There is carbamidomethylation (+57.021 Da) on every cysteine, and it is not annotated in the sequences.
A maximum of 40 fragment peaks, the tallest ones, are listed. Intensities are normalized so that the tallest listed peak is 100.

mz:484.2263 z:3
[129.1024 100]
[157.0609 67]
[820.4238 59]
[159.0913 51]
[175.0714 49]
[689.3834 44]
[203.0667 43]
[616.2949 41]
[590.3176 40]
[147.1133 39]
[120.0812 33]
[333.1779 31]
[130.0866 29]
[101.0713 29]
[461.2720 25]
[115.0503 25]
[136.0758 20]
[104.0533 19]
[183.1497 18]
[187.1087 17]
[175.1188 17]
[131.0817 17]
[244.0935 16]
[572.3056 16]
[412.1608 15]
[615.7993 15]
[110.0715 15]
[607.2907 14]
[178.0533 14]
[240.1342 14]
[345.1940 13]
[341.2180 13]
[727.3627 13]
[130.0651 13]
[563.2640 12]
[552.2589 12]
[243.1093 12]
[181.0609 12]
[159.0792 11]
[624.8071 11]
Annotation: 129.1024 y1-H2O, 820.4238 y7, 159.0913 imm. W, 175.0714 a2, 689.3834 y6, 203.0667 b2, 616.2949 y10-NH3++, 590.3176 y5, 147.1133 y1, 333.1779 y3, 130.0866 y1-NH3, 101.0713 imm. Q, 461.2720 y4, 104.0533 imm. M, 244.0935 DQ internal, 572.3056 y5-H2O, 615.7993 y10-H2O++, 345.1940 y6++, 552.2589 y9-NH3++, 243.1093 QN internal, 624.8071 y10++
Assignment: SDQNWMVEKGEK
Estimated confidence: 0.99
Modified residues: none
Chemical formula: C61H95N17O22S
Mass error: +0.9 ppm
Intensity explained: 66%
Bond coverage: 7 of 11
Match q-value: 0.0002
Protein match: Probable methyltransferase PMT8 (At1g04430, Q940J9)
Protein positions: 167-178
Stretches of unproven order: S1-D2, Q3-W5, G10-E11

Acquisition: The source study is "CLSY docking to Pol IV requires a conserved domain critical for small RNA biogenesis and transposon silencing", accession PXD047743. The biological material was derived from Arabidopsis thaliana. Sample details: material: flowers, immunoprecipitated. Enzyme: trypsin. Mass spectrometer used: Q Exactive.